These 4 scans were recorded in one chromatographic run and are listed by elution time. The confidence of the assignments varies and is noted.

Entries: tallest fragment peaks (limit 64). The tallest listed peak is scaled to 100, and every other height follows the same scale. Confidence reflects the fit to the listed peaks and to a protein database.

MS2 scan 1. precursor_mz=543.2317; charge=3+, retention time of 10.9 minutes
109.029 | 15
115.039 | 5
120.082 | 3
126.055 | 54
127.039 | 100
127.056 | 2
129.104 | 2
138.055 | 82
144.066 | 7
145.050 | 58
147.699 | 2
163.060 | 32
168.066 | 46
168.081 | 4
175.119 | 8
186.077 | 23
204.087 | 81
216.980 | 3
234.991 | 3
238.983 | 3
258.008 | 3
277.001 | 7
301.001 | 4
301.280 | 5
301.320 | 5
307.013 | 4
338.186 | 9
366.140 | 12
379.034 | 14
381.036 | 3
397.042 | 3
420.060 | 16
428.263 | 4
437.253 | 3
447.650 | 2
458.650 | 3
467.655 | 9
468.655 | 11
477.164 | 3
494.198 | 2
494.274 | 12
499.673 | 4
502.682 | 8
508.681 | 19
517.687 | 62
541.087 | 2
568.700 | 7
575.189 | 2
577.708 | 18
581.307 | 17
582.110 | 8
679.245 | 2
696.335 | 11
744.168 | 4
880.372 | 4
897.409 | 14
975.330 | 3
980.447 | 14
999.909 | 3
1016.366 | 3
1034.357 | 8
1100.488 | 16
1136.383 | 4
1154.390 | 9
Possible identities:
1. SN(HexNAc2Hex2)DSGVYR [90%]
Mass error: +6.2 ppm
Matched intensity: 38%
Assigned peaks: {"138.055": "HexNAc fragment", "204.087": "HexNAc", "168.066": "HexNAc-2H2O", "186.077": "HexNAc-H2O", "581.307": "y5", "1100.488": "Y1", "897.409": "Y0", "494.274": "y4", "366.140": "HexHexNAc", "696.335": "y6", "338.186": "y2", "175.119": "y1", "144.066": "HexNAc fragment", "437.253": "y3"}

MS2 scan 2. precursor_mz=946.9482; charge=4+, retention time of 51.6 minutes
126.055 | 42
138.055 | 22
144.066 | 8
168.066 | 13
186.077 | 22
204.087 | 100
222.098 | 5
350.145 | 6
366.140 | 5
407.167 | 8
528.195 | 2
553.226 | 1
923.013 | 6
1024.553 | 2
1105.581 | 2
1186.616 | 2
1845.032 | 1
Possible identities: no confident match

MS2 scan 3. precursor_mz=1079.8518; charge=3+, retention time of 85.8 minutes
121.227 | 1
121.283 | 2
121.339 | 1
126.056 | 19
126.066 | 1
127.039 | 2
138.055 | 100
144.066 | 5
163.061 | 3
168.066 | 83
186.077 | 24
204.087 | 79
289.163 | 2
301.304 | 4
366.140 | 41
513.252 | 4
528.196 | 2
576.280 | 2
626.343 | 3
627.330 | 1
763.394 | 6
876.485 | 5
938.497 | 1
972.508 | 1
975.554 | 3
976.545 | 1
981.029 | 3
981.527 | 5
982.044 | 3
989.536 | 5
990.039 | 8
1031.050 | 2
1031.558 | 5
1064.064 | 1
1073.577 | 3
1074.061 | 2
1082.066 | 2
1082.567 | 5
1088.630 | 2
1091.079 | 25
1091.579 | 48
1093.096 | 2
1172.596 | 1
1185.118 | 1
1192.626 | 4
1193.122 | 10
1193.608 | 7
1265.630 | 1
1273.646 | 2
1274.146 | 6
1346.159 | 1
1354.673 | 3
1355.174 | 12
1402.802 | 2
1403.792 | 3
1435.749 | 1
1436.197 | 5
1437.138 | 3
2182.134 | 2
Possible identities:
1. NSFNISNLLVLHLSHNR carrying about 1257 Da of N-glycan of unsettled composition, taking the precursor as the M+2 isotope peak [90%]
Assigned peaks: {"138.055": "HexNAc fragment", "168.066": "HexNAc-2H2O", "204.087": "HexNAc", "1091.579": "Y1++ isotope", "366.140": "HexHexNAc", "1091.079": "Y1++", "186.077": "HexNAc-H2O", "1193.122": "Y2++ isotope", "990.039": "Y0++ isotope", "763.394": "y6", "989.536": "Y0++", "876.485": "y7", "144.066": "HexNAc fragment", "1192.626": "Y2++", "513.252": "y4", "1354.673": "Y4++", "975.554": "y8", "626.343": "y5", "1402.802": "y12", "528.196": "Hex2HexNAc", "1273.646": "Y3++", "1088.630": "y9", "289.163": "y2", "576.280": "b5"}

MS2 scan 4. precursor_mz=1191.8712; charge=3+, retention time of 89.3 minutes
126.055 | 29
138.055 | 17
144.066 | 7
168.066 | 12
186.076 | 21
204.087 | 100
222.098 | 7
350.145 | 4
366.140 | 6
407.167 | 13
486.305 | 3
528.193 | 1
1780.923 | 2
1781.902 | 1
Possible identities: none found

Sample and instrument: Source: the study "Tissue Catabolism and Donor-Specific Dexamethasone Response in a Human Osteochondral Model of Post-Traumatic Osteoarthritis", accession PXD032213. Organism: Homo sapiens. Sample conditions: material: articular cartilage; clinical group: normal (Collins grade 0-1); treatment: no treatment; time: 21 days culture; medium: low-glucose phenol red-free DMEM. For digestion, trypsin was used. The instrument in this experiment was Q Exactive HF-X; ions were fragmented by HCD.